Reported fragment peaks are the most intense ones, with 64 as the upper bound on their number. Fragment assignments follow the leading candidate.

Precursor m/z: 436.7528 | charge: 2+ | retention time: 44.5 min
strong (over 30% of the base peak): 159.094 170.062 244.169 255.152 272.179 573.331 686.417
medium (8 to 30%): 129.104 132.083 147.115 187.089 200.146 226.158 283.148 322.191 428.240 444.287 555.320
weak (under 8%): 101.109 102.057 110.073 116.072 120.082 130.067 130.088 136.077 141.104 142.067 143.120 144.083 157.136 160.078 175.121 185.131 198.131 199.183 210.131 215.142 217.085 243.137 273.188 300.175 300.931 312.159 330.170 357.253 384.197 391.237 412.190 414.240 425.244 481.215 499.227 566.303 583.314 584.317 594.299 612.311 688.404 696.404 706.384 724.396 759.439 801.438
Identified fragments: imm(K) at 101.109; imm(E) at 102.057; y(1)-H2O at 129.104; y(1)-NH3 at 130.088; y(1) at 147.115; imm(W) at 159.094; int. IE-CO at 215.142; int. ES at 217.085; y(2)-H2O at 226.158; int. IE at 243.137; y(2) at 244.169; a(2) at 272.179; b(2) at 300.175; int. IES-H2O at 312.159; int. IES at 330.170; y(3) at 357.253; parent-NH3++ at 428.240; y(4) at 444.287; y(5)-H2O at 555.320; y(5) at 573.331; y(6) at 686.417
Interpretation: WIESLPK
Probability: 99%
Modifications: none; Theoretical neutral mass: 871.4804 Da; Mass error: +12.2 ppm; Backbone bonds with an ion: 6 of 6; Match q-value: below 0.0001; Measured neutral mass: 871.491 Da; Order taken from the database: none

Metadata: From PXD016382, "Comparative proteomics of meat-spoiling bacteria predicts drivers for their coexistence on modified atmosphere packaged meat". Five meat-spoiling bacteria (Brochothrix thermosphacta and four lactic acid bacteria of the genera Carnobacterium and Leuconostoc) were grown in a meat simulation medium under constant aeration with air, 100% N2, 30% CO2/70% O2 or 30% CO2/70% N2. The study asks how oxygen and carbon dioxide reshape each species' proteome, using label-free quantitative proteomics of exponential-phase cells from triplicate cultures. Digestion protease: trypsin. Mass spectrometer: Q Exactive HF-X. Fragmentation method: HCD.